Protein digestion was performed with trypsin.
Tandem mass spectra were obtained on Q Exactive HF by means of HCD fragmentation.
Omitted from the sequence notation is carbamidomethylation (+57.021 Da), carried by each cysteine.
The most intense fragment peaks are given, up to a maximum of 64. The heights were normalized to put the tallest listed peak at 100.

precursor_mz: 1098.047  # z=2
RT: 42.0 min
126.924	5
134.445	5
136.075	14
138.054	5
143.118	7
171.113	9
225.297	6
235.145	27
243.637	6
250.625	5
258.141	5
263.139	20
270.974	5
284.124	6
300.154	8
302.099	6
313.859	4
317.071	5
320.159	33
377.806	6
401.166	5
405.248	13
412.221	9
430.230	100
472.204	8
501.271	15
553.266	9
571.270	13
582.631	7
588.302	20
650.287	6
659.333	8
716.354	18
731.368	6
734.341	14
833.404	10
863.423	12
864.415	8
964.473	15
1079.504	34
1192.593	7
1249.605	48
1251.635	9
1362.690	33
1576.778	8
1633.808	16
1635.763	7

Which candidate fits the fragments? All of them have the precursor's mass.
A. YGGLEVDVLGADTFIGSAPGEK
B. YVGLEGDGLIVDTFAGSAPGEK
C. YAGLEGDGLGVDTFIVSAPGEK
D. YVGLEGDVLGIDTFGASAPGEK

D; YVGLEGDVLGIDTFGASAPGEK. Matched b and y ion counts: 9 for A, 12 for B, 3 for C and 17 for D.

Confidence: 0.99
Explained peaks: y(4) 430.230, y(13) 1249.605, y(11) 1079.504, b(3) 320.159, y(14) 1362.690, a(2) 235.145, y(6) 588.302, b(2) 263.139, y(8) 716.354, y(17) 1633.808, y(5) 501.271, y(10) 964.473, imm Y 136.075, b(7) 734.341, y(6)-NH3 571.270, y(9) 863.423, b(8) 833.404, internal GL 171.113, y(4)-H2O 412.221, y(16) 1576.778, y(7) 659.333, internal GLE 300.154, y(12) 1192.593, internal GL-CO 143.118, internal EGD 302.099, internal PGE 284.124, y(2)-H2O 258.141, internal EGDV 401.166